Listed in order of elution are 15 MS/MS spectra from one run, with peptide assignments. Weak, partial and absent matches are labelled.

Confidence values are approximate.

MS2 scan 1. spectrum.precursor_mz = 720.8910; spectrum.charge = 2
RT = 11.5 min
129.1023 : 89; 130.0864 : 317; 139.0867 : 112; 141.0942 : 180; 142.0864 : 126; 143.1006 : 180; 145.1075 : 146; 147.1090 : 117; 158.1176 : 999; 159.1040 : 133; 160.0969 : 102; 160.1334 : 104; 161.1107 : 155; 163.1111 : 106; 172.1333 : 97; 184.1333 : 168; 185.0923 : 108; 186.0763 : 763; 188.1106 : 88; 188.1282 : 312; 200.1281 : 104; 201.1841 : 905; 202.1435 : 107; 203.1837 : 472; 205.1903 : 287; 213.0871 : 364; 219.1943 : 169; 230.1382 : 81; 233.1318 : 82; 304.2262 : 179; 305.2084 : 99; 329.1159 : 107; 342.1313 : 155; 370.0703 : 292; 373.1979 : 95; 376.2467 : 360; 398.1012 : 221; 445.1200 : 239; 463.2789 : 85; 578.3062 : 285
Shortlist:
1. [iTRAQ8plex]-ASDPDEAK[iTRAQ8plex]: 0.90
Peak annotations: [(305.2084, "whole tag"), (376.2467, "b1"), (463.2789, "b2"), (578.3062, "b3")]

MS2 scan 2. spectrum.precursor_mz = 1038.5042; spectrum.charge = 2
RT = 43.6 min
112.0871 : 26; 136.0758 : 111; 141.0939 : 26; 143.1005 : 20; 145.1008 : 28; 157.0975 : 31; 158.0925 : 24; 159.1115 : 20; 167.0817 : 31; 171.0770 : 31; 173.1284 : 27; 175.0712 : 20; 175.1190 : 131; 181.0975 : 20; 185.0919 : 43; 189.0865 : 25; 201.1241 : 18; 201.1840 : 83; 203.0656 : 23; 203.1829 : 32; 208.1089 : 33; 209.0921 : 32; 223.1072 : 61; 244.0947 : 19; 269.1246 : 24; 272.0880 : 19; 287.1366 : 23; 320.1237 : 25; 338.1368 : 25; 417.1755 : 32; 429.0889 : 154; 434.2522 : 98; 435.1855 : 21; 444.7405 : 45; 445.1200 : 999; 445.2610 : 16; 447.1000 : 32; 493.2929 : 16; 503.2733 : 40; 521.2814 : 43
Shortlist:
1. [iTRAQ8plex]-ESVSTSSDQPSYSLER: 0.60
Peak annotations: [(112.0871, "imm R-NH3"), (136.0758, "imm Y"), (158.0925, "y1-NH3"), (175.1190, "y1"), (287.1366, "y2-NH3"), (434.2522, "b1"), (493.2929, "a2"), (503.2733, "b2-H2O"), (521.2814, "b2")]

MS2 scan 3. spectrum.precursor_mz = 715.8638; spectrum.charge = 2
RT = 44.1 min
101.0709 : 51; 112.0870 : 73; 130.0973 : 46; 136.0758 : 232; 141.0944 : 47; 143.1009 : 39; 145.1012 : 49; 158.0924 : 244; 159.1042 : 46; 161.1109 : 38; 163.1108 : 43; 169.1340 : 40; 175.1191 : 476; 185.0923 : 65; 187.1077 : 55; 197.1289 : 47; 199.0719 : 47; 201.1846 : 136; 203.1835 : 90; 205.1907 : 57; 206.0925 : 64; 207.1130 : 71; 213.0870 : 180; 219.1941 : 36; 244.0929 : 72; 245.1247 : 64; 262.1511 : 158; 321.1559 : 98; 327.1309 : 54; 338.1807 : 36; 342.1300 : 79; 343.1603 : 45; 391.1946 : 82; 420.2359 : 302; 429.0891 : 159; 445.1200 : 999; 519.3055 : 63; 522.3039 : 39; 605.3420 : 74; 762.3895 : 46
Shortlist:
1. [iTRAQ8plex]-DVQDM[Oxidation]LAYR: 0.99
Peak annotations: [(101.0709, "imm Q"), (112.0870, "imm R-NH3"), (136.0758, "imm Y"), (158.0924, "y1-NH3"), (175.1191, "y1"), (321.1559, "y2-NH3"), (338.1807, "y2"), (343.1603, "internal-VQD"), (420.2359, "b1"), (519.3055, "b2"), (522.3039, "y4"), (605.3420, "y5-CH4SO"), (762.3895, "b4")]

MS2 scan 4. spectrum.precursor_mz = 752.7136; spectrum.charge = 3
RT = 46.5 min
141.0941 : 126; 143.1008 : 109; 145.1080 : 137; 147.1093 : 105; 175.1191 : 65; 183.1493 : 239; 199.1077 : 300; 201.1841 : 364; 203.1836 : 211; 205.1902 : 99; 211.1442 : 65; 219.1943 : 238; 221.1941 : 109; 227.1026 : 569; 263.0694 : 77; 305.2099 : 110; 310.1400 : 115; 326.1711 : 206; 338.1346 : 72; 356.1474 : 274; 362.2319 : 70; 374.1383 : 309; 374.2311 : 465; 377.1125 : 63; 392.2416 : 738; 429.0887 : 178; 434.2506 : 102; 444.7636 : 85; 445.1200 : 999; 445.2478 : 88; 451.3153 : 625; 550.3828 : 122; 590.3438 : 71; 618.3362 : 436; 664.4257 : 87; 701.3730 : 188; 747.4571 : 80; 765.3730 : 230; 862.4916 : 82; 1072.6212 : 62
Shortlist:
1. [iTRAQ8plex]-SPEM[Oxidation]PEEPLDM[Oxidation]NVK[iTRAQ8plex]: 0.90
Peak annotations: [(305.2099, "whole tag"), (326.1711, "internal-PLD"), (338.1346, "internal-PEE-H2O"), (356.1474, "internal-PEE"), (374.1383, "internal-PEM[Oxidation]"), (377.1125, "internal-DM[Oxidation]N"), (392.2416, "b1"), (451.3153, "y1"), (550.3828, "y2"), (590.3438, "a3"), (618.3362, "b3"), (664.4257, "y3"), (701.3730, "b4-CH4SO"), (747.4571, "y4-CH4SO"), (765.3730, "b4"), (862.4916, "y5-CH4SO"), (1072.6212, "y7-CH4SO")]

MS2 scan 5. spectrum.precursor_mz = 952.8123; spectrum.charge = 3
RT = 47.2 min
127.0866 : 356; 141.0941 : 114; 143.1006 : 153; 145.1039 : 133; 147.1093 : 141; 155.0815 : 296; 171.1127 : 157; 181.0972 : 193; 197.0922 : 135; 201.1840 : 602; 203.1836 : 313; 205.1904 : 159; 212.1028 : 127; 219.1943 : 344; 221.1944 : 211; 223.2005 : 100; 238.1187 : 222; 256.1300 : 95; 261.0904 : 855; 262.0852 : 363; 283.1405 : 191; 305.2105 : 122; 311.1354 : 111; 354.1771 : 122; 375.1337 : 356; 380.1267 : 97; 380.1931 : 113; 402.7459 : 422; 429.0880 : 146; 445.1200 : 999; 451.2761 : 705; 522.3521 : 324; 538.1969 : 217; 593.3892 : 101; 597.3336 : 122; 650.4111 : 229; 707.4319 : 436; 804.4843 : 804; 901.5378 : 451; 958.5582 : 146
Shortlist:
1. [Acetyl]-AM[Oxidation]NYSAK[iTRAQ8plex]DEVDGGPTGPPGGAAK[iTRAQ8plex]: 0.90
Peak annotations: [(127.0866, "internal-GP-CO"), (155.0815, "internal-GP"), (197.0922, "b2-CH4SO"), (212.1028, "internal-GGP"), (238.1187, "internal-GPT-H2O"), (256.1300, "internal-GPT"), (261.0904, "b2"), (262.0852, "internal-M[Oxidation]N"), (283.1405, "internal-PGGA"), (305.2105, "whole tag"), (311.1354, "b3-CH4SO"), (354.1771, "internal-PGGAA"), (375.1337, "b3"), (380.1931, "internal-PPGGA"), (402.7459, "y6++"), (451.2761, "y7++"), (522.3521, "y2"), (538.1969, "b4"), (593.3892, "y3"), (650.4111, "y4"), (707.4319, "y5"), (804.4843, "y6"), (901.5378, "y7"), (958.5582, "y8")]

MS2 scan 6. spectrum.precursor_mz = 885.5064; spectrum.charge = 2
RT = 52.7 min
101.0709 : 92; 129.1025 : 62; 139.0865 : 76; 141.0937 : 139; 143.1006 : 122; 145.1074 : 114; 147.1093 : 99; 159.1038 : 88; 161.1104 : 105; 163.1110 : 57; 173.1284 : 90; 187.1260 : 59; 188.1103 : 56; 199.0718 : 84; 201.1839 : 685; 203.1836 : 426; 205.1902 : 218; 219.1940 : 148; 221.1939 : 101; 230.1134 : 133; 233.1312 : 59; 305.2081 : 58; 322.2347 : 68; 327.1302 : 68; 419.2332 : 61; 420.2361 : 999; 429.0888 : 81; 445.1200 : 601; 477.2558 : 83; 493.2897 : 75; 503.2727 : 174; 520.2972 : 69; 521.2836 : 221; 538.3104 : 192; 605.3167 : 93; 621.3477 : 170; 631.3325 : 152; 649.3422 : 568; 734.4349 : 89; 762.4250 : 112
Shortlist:
1. [iTRAQ8plex]-DTQLITVDEK[iTRAQ8plex]: 0.90
Peak annotations: [(101.0709, "imm Q"), (305.2081, "whole tag"), (420.2361, "b1"), (493.2897, "a2"), (503.2727, "b2-H2O"), (521.2836, "b2"), (621.3477, "a3"), (631.3325, "b3-H2O"), (649.3422, "b3"), (734.4349, "a4"), (762.4250, "b4")]

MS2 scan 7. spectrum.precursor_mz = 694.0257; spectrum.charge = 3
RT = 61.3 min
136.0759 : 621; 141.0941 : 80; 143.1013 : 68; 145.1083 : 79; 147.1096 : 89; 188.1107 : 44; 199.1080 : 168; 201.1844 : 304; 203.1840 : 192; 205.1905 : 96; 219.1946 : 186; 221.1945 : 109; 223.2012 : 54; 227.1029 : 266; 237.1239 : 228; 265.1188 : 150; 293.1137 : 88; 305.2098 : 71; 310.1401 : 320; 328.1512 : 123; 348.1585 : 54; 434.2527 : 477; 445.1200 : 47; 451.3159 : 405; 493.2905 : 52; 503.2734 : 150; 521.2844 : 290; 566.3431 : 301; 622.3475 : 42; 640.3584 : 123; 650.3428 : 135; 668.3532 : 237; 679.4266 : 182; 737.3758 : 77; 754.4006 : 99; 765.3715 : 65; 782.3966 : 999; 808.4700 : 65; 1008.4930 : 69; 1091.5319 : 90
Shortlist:
1. [iTRAQ8plex]-ESFNPETYELDK[iTRAQ8plex]: 0.99
Peak annotations: [(136.0759, "imm Y"), (199.1080, "internal-PE-CO"), (227.1029, "internal-PE"), (237.1239, "internal-TY-CO"), (265.1188, "internal-TY"), (293.1137, "internal-YE"), (305.2098, "whole tag"), (310.1401, "internal-PET-H2O"), (328.1512, "internal-PET"), (434.2527, "b1"), (451.3159, "y1"), (493.2905, "a2"), (503.2734, "b2-H2O"), (521.2844, "b2"), (566.3431, "y2"), (640.3584, "a3"), (650.3428, "b3-H2O"), (668.3532, "b3"), (679.4266, "y3"), (754.4006, "a4"), (765.3715, "b4-NH3"), (782.3966, "b4"), (808.4700, "y4"), (1008.4930, "b6"), (1091.5319, "b7-H2O")]

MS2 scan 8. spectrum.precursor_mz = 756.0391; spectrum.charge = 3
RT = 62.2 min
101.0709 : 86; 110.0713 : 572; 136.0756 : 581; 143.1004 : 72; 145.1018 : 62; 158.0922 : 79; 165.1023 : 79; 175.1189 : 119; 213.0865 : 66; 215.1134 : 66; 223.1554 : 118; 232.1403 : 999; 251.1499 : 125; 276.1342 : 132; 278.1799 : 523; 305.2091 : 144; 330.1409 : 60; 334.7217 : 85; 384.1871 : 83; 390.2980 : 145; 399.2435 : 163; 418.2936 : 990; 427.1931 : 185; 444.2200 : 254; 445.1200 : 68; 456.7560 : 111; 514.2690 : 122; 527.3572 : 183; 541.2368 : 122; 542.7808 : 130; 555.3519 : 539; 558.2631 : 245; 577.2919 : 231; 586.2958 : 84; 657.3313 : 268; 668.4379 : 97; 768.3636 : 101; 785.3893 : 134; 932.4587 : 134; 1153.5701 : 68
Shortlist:
1. [iTRAQ8plex]-IHIEDDGSYFQVNPDGR: 0.99
Peak annotations: [(101.0709, "imm Q"), (110.0713, "imm H"), (136.0756, "imm Y"), (158.0922, "y1-NH3"), (175.1189, "y1"), (213.0865, "internal-PD"), (215.1134, "y2-NH3"), (223.1554, "internal-HI-CO"), (232.1403, "y2"), (251.1499, "internal-HI"), (276.1342, "internal-FQ"), (278.1799, "b2++"), (305.2091, "whole tag"), (330.1409, "y3-NH3"), (334.7217, "b3++"), (384.1871, "y7-H2O++"), (390.2980, "a1"), (399.2435, "b4++"), (418.2936, "b1"), (427.1931, "y4-NH3"), (444.2200, "y4"), (456.7560, "b5++"), (514.2690, "b6++"), (527.3572, "a2"), (541.2368, "y5-NH3"), (542.7808, "b7++"), (555.3519, "b2"), (558.2631, "y5"), (577.2919, "b8-H2O++"), (586.2958, "b8++"), (657.3313, "y6"), (668.4379, "b3"), (768.3636, "y7-NH3"), (785.3893, "y7"), (932.4587, "y8"), (1153.5701, "b8-H2O")]

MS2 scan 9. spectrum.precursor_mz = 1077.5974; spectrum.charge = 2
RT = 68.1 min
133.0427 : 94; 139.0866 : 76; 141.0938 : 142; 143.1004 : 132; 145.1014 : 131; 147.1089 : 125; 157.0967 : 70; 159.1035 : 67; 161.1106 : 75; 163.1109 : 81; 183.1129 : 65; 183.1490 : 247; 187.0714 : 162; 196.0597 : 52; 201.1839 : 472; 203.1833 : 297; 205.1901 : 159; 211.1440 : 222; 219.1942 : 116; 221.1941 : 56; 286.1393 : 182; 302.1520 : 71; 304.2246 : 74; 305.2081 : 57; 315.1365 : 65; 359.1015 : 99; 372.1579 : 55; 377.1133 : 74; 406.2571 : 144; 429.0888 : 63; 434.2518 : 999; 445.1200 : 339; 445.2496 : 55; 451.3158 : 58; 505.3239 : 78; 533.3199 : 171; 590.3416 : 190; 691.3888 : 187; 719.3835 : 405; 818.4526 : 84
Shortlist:
1. [iTRAQ8plex]-EVGEVLC[Carbamidomethyl]TDPLVSK[iTRAQ8plex]: 0.90
Peak annotations: [(133.0427, "imm C(cam)"), (286.1393, "internal-VGE"), (305.2081, "whole tag"), (359.1015, "internal-C[Carbamidomethyl]TD-H2O"), (377.1133, "internal-C[Carbamidomethyl]TD"), (406.2571, "a1"), (434.2518, "b1"), (451.3158, "y1"), (505.3239, "a2"), (533.3199, "b2"), (590.3416, "b3"), (691.3888, "a4"), (719.3835, "b4"), (818.4526, "b5")]

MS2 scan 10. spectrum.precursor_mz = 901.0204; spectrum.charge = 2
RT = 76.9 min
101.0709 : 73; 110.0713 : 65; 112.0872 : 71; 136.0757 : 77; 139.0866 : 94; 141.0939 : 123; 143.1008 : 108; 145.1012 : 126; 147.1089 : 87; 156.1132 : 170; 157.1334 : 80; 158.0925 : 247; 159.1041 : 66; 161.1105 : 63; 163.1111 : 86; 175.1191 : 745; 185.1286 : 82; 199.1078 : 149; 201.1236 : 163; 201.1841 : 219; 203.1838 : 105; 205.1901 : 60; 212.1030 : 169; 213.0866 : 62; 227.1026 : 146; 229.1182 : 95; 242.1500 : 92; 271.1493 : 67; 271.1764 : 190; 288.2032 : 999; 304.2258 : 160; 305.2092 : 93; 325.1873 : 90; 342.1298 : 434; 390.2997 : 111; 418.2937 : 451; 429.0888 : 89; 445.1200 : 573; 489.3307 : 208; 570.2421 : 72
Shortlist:
1. [iTRAQ8plex]-LALQTIPEDLDLR: 0.90
Peak annotations: [(101.0709, "imm Q"), (112.0872, "imm R-NH3"), (157.1334, "internal-AL-CO"), (158.0925, "y1-NH3"), (175.1191, "y1"), (185.1286, "internal-AL"), (199.1078, "internal-PE-CO"), (201.1236, "internal-DL-CO"), (227.1026, "internal-PE"), (229.1182, "internal-DL"), (242.1500, "internal-LQ"), (271.1764, "y2-NH3"), (288.2032, "y2"), (305.2092, "whole tag"), (342.1298, "internal-PED"), (390.2997, "a1"), (418.2937, "b1"), (489.3307, "b2"), (570.2421, "internal-PEDLD")]

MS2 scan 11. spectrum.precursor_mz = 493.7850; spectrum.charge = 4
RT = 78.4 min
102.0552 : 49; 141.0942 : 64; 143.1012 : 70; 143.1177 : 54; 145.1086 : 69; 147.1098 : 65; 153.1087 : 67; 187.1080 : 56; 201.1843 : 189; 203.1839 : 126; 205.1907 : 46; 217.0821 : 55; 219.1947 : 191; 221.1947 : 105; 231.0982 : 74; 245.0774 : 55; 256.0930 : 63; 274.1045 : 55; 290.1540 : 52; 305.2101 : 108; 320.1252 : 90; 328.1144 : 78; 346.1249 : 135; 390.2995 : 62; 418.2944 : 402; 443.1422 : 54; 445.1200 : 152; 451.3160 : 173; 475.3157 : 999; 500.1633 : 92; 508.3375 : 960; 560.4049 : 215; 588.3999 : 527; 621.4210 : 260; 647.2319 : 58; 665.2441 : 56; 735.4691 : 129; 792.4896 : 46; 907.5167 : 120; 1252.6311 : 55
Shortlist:
1. [iTRAQ8plex]-LGIFGDTEDVLGK[iTRAQ8plex]: 0.99
Peak annotations: [(102.0552, "imm E"), (217.0821, "internal-DT"), (231.0982, "internal-TE"), (245.0774, "internal-ED"), (256.0930, "internal-GDT-H2O"), (274.1045, "internal-GDT"), (305.2101, "whole tag"), (320.1252, "internal-FGD"), (328.1144, "internal-DTE-H2O"), (346.1249, "internal-DTE"), (390.2995, "a1"), (418.2944, "b1"), (451.3160, "y1"), (475.3157, "b2"), (508.3375, "y2"), (560.4049, "a3"), (588.3999, "b3"), (621.4210, "y3"), (735.4691, "b4"), (792.4896, "b5"), (907.5167, "b6"), (1252.6311, "b9")]

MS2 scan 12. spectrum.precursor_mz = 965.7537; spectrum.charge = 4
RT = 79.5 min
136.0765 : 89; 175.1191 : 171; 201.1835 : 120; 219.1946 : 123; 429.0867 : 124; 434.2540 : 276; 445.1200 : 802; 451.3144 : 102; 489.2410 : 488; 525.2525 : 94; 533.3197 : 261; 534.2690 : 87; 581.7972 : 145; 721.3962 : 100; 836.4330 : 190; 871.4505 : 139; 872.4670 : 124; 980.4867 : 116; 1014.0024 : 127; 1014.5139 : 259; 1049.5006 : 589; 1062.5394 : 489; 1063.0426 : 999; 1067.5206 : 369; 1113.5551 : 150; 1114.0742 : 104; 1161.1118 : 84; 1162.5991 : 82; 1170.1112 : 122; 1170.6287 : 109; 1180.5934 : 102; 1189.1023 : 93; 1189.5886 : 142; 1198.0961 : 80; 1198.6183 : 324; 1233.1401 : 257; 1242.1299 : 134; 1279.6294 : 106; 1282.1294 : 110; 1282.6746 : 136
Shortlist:
1. [iTRAQ8plex]-EVTSDSGSIVVSGLTPGVEYTYTIQVLRDGQER: 0.90
Peak annotations: [(136.0765, "imm Y"), (175.1191, "y1"), (434.2540, "b1"), (489.2410, "y4"), (533.3197, "b2"), (721.3962, "b4"), (836.4330, "b5"), (871.4505, "y14++"), (980.4867, "b7"), (1014.0024, "y17++"), (1014.5139, "y17++ isotope"), (1049.5006, "b8-H2O"), (1062.5394, "y18++"), (1063.0426, "y18++ isotope"), (1067.5206, "b8"), (1161.1118, "y20-NH3++"), (1162.5991, "b9-H2O"), (1180.5934, "b9"), (1189.1023, "y21-H2O++"), (1189.5886, "y21-NH3++"), (1198.0961, "y21++"), (1233.1401, "y22-NH3++"), (1279.6294, "b10"), (1282.1294, "y23-H2O++"), (1282.6746, "y23-NH3++")]

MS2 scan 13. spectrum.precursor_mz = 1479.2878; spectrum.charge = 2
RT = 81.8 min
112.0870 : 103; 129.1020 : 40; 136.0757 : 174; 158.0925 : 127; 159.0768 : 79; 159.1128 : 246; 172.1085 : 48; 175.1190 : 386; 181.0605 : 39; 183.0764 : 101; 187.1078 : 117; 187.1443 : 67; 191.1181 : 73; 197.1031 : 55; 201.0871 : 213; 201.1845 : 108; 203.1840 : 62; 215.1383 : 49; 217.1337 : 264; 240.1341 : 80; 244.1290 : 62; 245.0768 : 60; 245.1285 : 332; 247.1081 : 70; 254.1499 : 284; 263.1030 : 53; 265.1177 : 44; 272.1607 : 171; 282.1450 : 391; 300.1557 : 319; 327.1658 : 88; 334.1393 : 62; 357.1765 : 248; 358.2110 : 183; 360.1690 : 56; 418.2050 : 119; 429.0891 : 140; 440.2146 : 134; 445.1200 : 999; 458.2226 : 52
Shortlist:
1. [Acetyl]-ASVGTLAFDEYGRPFLIIK[iTRAQ8plex]DQDR: 0.90
Peak annotations: [(112.0870, "imm R-NH3"), (136.0757, "imm Y"), (158.0925, "y1-NH3"), (175.1190, "y1"), (183.0764, "b2-H2O"), (201.0871, "b2"), (244.1290, "internal-SVG"), (272.1607, "a3"), (282.1450, "b3-H2O"), (300.1557, "b3"), (334.1393, "internal-AFD"), (357.1765, "b4"), (358.2110, "internal-PFL"), (418.2050, "y3"), (440.2146, "b5-H2O"), (458.2226, "b5")]

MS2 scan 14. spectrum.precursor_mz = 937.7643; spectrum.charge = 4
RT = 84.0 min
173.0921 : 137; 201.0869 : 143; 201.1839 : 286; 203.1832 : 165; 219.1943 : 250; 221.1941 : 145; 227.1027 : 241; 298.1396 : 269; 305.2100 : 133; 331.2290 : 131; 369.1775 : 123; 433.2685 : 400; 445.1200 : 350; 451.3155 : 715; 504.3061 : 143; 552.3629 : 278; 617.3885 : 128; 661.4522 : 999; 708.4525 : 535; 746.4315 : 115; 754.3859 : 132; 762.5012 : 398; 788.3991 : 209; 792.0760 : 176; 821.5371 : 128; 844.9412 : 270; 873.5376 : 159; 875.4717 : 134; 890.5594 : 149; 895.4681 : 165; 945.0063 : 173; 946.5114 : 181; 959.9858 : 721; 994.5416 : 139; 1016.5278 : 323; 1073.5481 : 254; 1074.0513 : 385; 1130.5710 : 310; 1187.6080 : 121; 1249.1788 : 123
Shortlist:
1. [iTRAQ8plex]-QALEEAATADRDITEINNLTAEAIQTPLK[iTRAQ8plex]: 0.90
Peak annotations: [(173.0921, "internal-AT"), (201.0869, "internal-EA"), (305.2100, "whole tag"), (331.2290, "y3++"), (433.2685, "b1"), (451.3155, "y1"), (504.3061, "b2"), (617.3885, "b3"), (661.4522, "y3"), (746.4315, "b4"), (762.5012, "y4"), (788.3991, "b12++"), (844.9412, "b13++"), (873.5376, "y5-NH3"), (875.4717, "b5"), (890.5594, "y5"), (895.4681, "b14++"), (946.5114, "b6"), (959.9858, "b15++"), (1016.5278, "b16++"), (1073.5481, "b17++"), (1074.0513, "b17++ isotope"), (1130.5710, "b18++")]

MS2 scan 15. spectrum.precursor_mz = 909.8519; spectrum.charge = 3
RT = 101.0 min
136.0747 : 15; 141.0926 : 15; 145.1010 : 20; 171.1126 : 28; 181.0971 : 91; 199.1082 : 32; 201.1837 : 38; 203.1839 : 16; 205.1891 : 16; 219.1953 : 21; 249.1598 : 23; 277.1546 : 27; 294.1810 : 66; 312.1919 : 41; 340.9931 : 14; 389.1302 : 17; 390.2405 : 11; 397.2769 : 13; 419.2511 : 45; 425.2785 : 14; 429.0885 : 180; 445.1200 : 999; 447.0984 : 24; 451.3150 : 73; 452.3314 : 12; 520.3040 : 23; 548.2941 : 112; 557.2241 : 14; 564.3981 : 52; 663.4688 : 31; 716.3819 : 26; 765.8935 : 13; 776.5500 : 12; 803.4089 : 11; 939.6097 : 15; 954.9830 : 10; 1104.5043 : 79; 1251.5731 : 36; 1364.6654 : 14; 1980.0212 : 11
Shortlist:
1. [iTRAQ8plex]-NEPASADDFLPTLIYIVLK[iTRAQ8plex]: 0.99
Peak annotations: [(136.0747, "imm Y"), (294.1810, "internal-LPT-H2O"), (312.1919, "internal-LPT"), (389.1302, "internal-SADD"), (390.2405, "internal-LIY"), (419.2511, "b1"), (425.2785, "internal-LPTL"), (451.3150, "y1"), (520.3040, "a2"), (548.2941, "b2"), (557.2241, "internal-PASADD"), (564.3981, "y2"), (663.4688, "y3"), (716.3819, "b4"), (776.5500, "y4"), (803.4089, "b5"), (939.6097, "y5"), (1104.5043, "b8"), (1251.5731, "b9"), (1364.6654, "b10")]

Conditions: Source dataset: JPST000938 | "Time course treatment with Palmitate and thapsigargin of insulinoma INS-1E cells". The sample was sourced from Rattus rattus. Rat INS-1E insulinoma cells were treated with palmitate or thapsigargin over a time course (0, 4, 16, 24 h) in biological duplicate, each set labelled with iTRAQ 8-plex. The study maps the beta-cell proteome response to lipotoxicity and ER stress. The sample: material: INS-1E insulinoma cells; strain: INS-1E. Enzymatic digestion was performed using trypsin. Setup: LTQ Orbitrap Velos, HCD.